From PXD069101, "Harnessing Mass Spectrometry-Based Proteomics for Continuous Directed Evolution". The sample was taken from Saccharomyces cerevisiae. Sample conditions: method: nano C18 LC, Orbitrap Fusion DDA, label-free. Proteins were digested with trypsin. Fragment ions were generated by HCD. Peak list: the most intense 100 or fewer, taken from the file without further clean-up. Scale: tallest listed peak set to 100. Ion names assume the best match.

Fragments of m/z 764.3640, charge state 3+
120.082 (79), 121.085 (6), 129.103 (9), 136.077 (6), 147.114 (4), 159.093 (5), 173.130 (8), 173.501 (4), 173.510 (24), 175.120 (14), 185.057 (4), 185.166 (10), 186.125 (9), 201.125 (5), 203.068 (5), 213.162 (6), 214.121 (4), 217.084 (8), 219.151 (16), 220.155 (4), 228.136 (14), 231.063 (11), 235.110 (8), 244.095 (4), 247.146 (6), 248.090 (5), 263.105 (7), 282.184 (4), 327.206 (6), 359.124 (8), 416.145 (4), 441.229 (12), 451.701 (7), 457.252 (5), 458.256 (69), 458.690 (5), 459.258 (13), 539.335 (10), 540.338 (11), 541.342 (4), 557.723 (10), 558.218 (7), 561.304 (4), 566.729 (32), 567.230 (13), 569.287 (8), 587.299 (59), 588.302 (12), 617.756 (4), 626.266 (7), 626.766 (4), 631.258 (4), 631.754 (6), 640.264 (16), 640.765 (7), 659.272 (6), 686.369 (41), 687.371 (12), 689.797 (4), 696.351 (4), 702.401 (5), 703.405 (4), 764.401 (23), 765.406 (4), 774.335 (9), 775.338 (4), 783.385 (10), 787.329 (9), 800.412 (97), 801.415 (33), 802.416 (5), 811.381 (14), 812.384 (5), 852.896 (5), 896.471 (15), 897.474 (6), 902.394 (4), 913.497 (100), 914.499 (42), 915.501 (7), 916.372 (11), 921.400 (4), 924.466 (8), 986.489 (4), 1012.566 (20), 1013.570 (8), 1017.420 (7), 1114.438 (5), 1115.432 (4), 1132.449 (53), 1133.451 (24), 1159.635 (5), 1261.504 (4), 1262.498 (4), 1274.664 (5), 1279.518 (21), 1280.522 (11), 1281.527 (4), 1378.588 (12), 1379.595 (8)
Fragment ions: [(120.082, "imm. F"), (121.085, "imm. F 13C"), (159.093, "imm. W"), (175.120, "y1"), (185.166, "internal VL-CO"), (186.125, "internal GK"), (203.068, "a2"), (213.162, "internal VL"), (214.121, "internal NV"), (217.084, "internal TD"), (219.151, "internal FV-CO"), (220.155, "internal FV-CO 13C"), (228.136, "internal LN"), (231.063, "b2"), (235.110, "internal DF-CO"), (244.095, "internal DQ"), (247.146, "internal FV"), (263.105, "internal DF"), (327.206, "internal VLN"), (359.124, "b3"), (416.145, "b4"), (441.229, "y3-NH3"), (457.252, "y7++"), (458.256, "y3"), (458.690, "b8++"), (459.258, "y3 13C"), (557.723, "b10-H2O++"), (566.729, "b10++"), (567.230, "b10++ 13C"), (569.287, "y4-H2O"), (587.299, "y4"), (588.302, "y4 13C"), (631.258, "b11-H2O++"), (631.754, "b11-NH3++"), (640.264, "b11++"), (640.765, "b11++ 13C"), (659.272, "b6"), (686.369, "y5"), (687.371, "y5 13C"), (689.797, "b12++"), (783.385, "y6-NH3"), (787.329, "b7"), (800.412, "y6"), (801.415, "y6 13C"), (802.416, "y6 13C2"), (852.896, "b15++"), (896.471, "y7-NH3"), (897.474, "y7-NH3 13C"), (913.497, "y7"), (914.499, "y7 13C"), (915.501, "y7 13C2"), (916.372, "b8"), (1012.566, "y8"), (1013.570, "y8 13C"), (1017.420, "b9"), (1114.438, "b10-H2O"), (1132.449, "b10"), (1133.451, "b10 13C"), (1159.635, "y9"), (1261.504, "b11-H2O"), (1262.498, "b11-NH3"), (1274.664, "y10"), (1279.518, "b11"), (1280.522, "b11 13C"), (1281.527, "b11 13C2"), (1378.588, "b12"), (1379.595, "b12 13C")]
First choice: DDQGKDQETDFVLNVEPWR
Assignment confidence: almost certain, 99%
Close rivals: none
Elemental formula: C99H147N27O36
Precursor mass error: +8.7 ppm
Matched intensity: 83%
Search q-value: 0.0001
Protein match: 3-isopropylmalate dehydratase (LEU1, P07264)
Protein positions: 595-613
Species: Saccharomyces cerevisiae